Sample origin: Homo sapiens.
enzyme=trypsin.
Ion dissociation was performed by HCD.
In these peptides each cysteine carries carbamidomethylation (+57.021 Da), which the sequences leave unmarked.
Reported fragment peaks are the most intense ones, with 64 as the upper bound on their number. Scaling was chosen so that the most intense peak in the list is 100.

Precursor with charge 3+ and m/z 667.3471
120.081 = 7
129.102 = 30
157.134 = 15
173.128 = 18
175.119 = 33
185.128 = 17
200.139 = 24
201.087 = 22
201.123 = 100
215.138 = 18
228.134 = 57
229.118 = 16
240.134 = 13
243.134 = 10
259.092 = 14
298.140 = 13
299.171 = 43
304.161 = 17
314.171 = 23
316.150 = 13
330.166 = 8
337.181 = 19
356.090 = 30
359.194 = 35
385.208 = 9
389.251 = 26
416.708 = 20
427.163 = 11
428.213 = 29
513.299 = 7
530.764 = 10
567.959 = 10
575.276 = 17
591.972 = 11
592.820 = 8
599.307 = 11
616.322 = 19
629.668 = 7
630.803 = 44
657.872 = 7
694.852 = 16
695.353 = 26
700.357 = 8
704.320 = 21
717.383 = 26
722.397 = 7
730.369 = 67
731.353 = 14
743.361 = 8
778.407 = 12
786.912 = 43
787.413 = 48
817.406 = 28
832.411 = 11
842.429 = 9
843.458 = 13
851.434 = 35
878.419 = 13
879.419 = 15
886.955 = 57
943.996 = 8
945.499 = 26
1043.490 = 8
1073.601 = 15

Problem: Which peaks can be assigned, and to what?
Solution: 157.134 [int LA-28] | 175.119 [y1] | 185.128 [int LA] | 200.139 [a2] | 201.087 [int AE] | 201.123 [int LD-28] | 215.138 [int EI-28] | 228.134 [b2] | 229.118 [int LD] | 243.134 [int EI] | 299.171 [b3] | 314.171 [int LAE] | 359.194 [y6^2] | 385.208 [int AEIA] | 416.708 [y7^2] | 428.213 [b4] | 530.764 [y9^2] | 567.959 [y15^3] | 599.307 [y5-17] | 630.803 [y11^2] | 694.852 [y12^2] | 695.353 [y12^2+i] | 700.357 [y6-17] | 717.383 [y6] | 730.369 [y13^2] | 786.912 [y14^2] | 787.413 [y14^2+i] | 832.411 [y7] | 842.429 [y15-18^2] | 851.434 [y15^2] | 886.955 [y16^2] | 1043.490 [y9-17]

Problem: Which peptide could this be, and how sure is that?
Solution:
#1 [Carbamyl]-ALAEIAKAELDDTPMRGR - firm